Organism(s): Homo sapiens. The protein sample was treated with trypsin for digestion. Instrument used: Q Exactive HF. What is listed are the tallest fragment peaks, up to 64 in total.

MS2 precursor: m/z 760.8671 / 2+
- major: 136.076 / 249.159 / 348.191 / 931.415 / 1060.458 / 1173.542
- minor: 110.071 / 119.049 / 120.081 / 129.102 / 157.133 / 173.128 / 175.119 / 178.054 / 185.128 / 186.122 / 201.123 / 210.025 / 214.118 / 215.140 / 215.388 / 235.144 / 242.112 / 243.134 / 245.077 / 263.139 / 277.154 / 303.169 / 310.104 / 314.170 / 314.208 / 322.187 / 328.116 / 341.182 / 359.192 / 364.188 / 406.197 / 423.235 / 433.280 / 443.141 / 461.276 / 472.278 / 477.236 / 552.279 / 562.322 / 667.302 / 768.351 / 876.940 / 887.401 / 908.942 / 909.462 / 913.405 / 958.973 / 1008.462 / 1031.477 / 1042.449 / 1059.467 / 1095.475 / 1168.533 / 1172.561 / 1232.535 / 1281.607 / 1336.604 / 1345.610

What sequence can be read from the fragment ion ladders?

Given a precursor m/z of 760.8671 and a charge of 2+, the neutral mass equals 1519.720 Da.

y ions in order from the C-terminus, measured from water plus a proton (19.018):
y1 175.119: +156.101 = R
y2 322.187: +147.068 = F
y3 423.235: +101.048 = T
y4 552.279: +129.044 = E
y5 667.302: +115.023 = D
y6 768.351: +101.049 = T
y7 931.415: +163.064 = Y
y8 1060.458: +129.043 = a gap consistent with E
y9 1173.542: +113.084 = L/I
y10 1336.604: +163.062 = Y
Remaining mass between the last y ion and MH+: 184.12 = a mass that would fit A + L/I

b ions, from the N-terminus, starting at a proton (1.007):
b2 185.128: +184.121 = a mass that would fit A + L/I
b3 348.191: +163.063 = Y
b4 461.276: +113.085 = L/I

Putting the steps together: {184.121}YL{129.043}YTDETFR. This is not a full sequence. I and L are not distinguished.

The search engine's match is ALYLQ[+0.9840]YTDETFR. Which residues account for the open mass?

AL weighs 184.121, for the gap of 184.121.
Q[+0.9840] weighs 129.043, for the gap of 129.043.
Its calculated mass is 1519.719 Da, and the precursor gives 1519.720.

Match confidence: high
Peak assignments: 120.081 is immonium F; 136.076 is immonium Y; 157.133 is a2; 175.119 is y1; 185.128 is b2; 215.140 is int(LQ[+0.9840]-CO); 243.134 is int(LQ[+0.9840]); 245.077 is int(DE); 249.159 is int(LY-CO); 277.154 is int(LY); 322.187 is y2; 348.191 is b3; 406.197 is int(YLQ[+0.9840]); 423.235 is y3; 433.280 is a4; 461.276 is b4; 552.279 is y4; 667.302 is y5; 768.351 is y6; 913.405 is y7-H2O; 931.415 is y7; 1042.449 is y8-H2O; 1060.458 is y8; 1173.542 is y9; 1336.604 is y10